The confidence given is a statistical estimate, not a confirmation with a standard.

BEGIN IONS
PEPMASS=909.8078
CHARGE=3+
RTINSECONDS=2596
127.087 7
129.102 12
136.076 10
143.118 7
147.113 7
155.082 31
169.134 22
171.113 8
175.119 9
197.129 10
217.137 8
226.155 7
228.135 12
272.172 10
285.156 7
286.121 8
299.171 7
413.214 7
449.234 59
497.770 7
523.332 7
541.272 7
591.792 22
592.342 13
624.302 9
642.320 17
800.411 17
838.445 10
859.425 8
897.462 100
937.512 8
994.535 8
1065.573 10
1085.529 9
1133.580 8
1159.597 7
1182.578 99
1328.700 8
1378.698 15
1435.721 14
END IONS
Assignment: AVQGGGATPVVGAVQGPVPGMPPMTQAPR [near certain, 99%]
Modified residues: none
Elemental formula: C118H195N35O35S2
Calculated mass: 2726.3996 Da
Mass error: +0.7 ppm
Intensity explained: 84%
Cleavages seen: 18 of 28
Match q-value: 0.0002
Protein: U1 small nuclear ribonucleoprotein A (SNRPA, P09012)
Location: 124-152
Measured neutral mass: 2726.402 Da
Ions assigned: 127.087 internal-GP-28, 143.118 a2, 155.082 internal-GP, 169.134 internal-PV-28, 171.113 b2, 175.119 y1, 197.129 internal-PV, 228.135 internal-VQ, 272.172 y2, 285.156 internal-VQG, 286.121 internal-PGM, 299.171 b3, 413.214 b5, 449.234 y8^2, 541.272 b7, 591.792 y11^2, 642.320 b8, 800.411 y7, 838.445 b10, 897.462 y8, 937.512 b11, 994.535 b12, 1065.573 b13, 1085.529 y10, 1182.578 y11, 1328.700 y28^2, 1378.698 y13, 1435.721 y14

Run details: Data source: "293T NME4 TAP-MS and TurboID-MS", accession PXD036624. Sample species: Homo sapiens. Experimental condition: strain: HEK293T; material: cells; treatment: bait: NME4. The peptides result from digestion with trypsin. MS/MS on Q Exactive HF, fragmentation by HCD.